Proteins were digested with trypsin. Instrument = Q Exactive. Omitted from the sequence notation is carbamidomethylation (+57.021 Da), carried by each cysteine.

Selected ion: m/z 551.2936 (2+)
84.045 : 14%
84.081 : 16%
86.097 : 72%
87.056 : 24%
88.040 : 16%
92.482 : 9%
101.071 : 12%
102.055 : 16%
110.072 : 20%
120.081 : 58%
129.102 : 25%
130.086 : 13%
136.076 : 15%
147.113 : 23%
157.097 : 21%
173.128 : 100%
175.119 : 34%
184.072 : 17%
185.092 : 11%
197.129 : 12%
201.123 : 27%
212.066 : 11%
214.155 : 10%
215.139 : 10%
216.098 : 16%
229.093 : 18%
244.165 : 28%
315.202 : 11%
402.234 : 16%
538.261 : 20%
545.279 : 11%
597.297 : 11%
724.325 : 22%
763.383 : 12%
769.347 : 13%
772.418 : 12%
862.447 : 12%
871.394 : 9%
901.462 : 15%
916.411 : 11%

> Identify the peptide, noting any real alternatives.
{"SLEEQLSAPK": 0.99}

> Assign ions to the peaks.
ion	m/z
immonium E-H2O	84.045
immonium K-NH3	84.081
immonium L/I	86.097
immonium Q	101.071
immonium E	102.055
y1-H2O	129.102
y1-NH3	130.086
y1	147.113
a2	173.128
b2	201.123
y2	244.165
y3	315.202
y4	402.234
y7	772.418
y8	901.462

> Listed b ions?
b2.

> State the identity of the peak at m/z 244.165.
The annotation at m/z 244.165 is y2, which stands for the last 2 residues (PK), charge 1+.

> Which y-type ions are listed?
y1, y2, y3, y4, y7 and y8.

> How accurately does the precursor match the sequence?
+1.2 ppm, based on a calculated m/z of 551.2930.